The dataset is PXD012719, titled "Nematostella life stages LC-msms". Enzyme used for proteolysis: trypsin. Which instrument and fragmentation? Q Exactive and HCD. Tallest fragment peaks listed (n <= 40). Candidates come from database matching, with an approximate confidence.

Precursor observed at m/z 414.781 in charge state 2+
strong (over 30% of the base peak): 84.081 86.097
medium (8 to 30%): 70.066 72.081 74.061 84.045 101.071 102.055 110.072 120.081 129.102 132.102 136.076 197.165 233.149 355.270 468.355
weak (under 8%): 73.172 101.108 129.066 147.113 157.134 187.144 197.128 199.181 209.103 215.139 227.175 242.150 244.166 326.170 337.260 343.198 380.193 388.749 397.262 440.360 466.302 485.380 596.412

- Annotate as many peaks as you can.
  {"132.10": "y1 +L", "233.15": "y2 +T", "355.27": "b3 +KLI", "468.36": "b4 +I", "596.41": "b5 +Q", "215.14": "y2-H2O", "343.20": "y3-H2O", "337.26": "b3-H2O", "101.11": "a1", "440.36": "a4", "199.18": "internal LI-CO", "227.18": "internal LI", "242.15": "internal IQ", "74.06": "imm. T", "84.05": "imm. Q-NH3", "84.08": "imm. K-NH3", "86.10": "imm. L/I", "101.07": "imm. Q"}

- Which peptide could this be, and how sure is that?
  * KLIIQTL (secure)